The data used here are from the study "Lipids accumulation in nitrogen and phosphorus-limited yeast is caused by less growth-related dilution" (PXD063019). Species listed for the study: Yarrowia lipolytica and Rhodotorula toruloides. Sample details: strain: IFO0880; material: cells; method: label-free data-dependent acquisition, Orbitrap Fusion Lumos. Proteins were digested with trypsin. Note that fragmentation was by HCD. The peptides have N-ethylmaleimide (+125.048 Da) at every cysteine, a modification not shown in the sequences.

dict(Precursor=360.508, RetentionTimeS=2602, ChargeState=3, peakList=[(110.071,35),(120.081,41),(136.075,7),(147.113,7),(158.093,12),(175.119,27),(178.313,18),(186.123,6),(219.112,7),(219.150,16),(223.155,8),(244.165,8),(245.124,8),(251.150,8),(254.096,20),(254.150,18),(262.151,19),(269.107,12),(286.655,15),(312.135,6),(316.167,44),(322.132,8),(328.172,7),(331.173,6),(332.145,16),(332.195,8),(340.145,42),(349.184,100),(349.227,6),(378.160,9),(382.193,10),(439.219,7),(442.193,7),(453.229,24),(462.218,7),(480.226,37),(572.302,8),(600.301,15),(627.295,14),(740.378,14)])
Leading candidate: AMHLFMSSR 99%
Theoretical neutral mass: 1078.5052 Da
Matched intensity: 67%
Bond coverage: 7 of 8
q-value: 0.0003
Order not fixed by the main ion series: A1-M2
Explained peaks: imm H = 110.071, imm F = 120.081, y1-NH3 = 158.093, y1 = 175.119, HL-CO internal = 223.155, y2-NH3 = 245.124, HL internal = 251.150, y2 = 262.151, MH internal = 269.107, b3-H2O = 322.132, y3-H2O = 331.173, b3 = 340.145, y3 = 349.184, MHL internal = 382.193, y7++ = 439.219, b4 = 453.229, y4-H2O = 462.218, y4 = 480.226, a5 = 572.302, b5 = 600.301, y5 = 627.295, y6 = 740.378